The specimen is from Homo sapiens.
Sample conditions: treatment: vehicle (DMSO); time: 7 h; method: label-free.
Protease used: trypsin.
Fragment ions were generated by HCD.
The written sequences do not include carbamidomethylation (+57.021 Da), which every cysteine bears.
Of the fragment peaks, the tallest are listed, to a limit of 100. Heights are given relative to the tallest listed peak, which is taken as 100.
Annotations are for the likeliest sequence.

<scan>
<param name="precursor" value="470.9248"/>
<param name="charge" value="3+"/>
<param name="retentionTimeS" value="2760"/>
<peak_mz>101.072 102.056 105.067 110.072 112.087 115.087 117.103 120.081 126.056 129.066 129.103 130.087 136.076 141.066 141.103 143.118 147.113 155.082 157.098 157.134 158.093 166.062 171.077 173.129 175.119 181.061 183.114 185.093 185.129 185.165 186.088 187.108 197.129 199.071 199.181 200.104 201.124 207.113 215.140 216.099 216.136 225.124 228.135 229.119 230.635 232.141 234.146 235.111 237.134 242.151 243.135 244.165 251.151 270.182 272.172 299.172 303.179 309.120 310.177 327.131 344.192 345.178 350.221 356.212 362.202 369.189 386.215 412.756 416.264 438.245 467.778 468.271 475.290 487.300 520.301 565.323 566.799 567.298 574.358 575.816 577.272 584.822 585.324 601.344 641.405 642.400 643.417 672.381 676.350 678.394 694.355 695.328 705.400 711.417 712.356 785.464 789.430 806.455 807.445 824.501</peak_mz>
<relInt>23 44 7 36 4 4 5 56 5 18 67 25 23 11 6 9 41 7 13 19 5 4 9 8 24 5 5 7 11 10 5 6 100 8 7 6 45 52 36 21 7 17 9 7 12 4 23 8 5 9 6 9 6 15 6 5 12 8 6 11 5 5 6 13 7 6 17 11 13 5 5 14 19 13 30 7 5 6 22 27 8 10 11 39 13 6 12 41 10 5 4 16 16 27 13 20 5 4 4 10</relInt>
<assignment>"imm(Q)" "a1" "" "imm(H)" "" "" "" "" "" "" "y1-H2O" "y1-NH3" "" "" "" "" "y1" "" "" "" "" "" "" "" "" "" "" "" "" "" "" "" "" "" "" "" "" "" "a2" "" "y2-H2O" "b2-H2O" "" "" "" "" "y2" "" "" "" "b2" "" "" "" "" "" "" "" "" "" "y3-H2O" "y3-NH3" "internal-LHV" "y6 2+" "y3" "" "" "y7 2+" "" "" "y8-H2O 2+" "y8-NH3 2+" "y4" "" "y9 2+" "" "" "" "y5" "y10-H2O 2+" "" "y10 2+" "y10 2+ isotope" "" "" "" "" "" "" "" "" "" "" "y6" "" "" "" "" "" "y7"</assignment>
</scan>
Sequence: ELESQLHVLQSK - almost certain, 99%
Formula: C61H103N17O21
Theoretical neutral mass: 1409.7514 Da
Bond coverage: 9 of 11
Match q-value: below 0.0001
Protein match: TRAF3-interacting JNK-activating modulator (TRAF3IP3, Q9Y228)
Stretches of unproven order: E1-L2, S4-Q5